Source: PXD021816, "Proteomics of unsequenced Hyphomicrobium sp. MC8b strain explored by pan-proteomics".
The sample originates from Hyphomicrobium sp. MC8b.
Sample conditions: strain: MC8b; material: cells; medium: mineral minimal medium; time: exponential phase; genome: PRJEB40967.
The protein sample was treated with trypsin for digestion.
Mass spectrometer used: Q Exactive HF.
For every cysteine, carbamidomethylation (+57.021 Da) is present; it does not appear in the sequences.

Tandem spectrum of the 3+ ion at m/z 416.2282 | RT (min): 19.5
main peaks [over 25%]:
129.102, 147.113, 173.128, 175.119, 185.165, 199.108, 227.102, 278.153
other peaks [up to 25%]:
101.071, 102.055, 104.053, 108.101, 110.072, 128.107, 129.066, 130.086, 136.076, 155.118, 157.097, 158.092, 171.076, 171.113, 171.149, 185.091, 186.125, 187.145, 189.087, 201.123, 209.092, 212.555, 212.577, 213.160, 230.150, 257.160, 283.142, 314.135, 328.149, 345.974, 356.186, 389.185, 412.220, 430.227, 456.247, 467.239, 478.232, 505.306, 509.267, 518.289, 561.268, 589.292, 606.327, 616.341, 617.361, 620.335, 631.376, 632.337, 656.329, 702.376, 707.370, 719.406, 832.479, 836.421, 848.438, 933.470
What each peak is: y1 +K 147.11, y2 +M 278.15, y4 +AE 478.23, y5 +K 606.33, y6 +T 707.37, y7 +E 836.42, y8 +P 933.47, y8++ 467.24, b2 +IV 213.16, y1-H2O 129.10, y1-NH3 130.09, y3-H2O 389.19, a2 185.17, internal TPE 328.15, internal ETKA 430.23, internal PETK 456.25, imm(E) 102.06, imm(M) 104.05
Putative IDs:
1. IVTPETKAEMK (confidence 99%)
Mods: none | Mass error: -0.9 ppm | Bonds covered: 8 of 10